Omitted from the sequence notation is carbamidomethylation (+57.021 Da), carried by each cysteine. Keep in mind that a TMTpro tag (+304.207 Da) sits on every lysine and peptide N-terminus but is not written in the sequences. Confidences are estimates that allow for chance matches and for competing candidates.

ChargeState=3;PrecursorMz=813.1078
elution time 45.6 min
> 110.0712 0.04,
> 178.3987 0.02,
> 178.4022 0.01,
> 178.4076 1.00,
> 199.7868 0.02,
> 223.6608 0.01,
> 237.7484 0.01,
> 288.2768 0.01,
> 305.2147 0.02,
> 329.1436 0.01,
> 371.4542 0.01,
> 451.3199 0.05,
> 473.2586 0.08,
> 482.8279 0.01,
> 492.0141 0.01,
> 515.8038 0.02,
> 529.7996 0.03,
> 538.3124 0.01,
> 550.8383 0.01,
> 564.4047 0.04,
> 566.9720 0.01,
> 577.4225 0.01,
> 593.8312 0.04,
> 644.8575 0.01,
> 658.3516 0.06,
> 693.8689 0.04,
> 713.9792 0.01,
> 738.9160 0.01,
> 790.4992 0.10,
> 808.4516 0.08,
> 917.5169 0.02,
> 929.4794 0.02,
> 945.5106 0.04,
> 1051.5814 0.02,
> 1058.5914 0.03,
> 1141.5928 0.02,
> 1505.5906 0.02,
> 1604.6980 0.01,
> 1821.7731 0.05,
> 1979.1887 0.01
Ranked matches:
* FLNEHLQEACTPELK (confidence 0.99)
PTMs: only the fixed ones; Calculated mass: 2436.2968 Da; Precursor error: +1.9 ppm; Explained intensity: 34%; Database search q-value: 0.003
What each peak is: imm(H) at 110.0712; cleaved tag at 305.2147; int. QEA at 329.1436; y1 at 451.3199; b5 2+ at 473.2586; b6 2+ at 529.7996; y2 at 564.4047; b7 2+ at 593.8312; b8 2+ at 658.3516; b9 2+ at 693.8689; y4 at 790.4992; b4 at 808.4516; a5 at 917.5169; b5 at 945.5106; y6 at 1051.5814; b6 at 1058.5914

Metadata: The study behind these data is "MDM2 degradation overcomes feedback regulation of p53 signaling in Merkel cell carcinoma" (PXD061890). This one is from Homo sapiens. Proteins were proteolysed with trypsin. MS2 spectra: HCD, acquired on Orbitrap Fusion Lumos.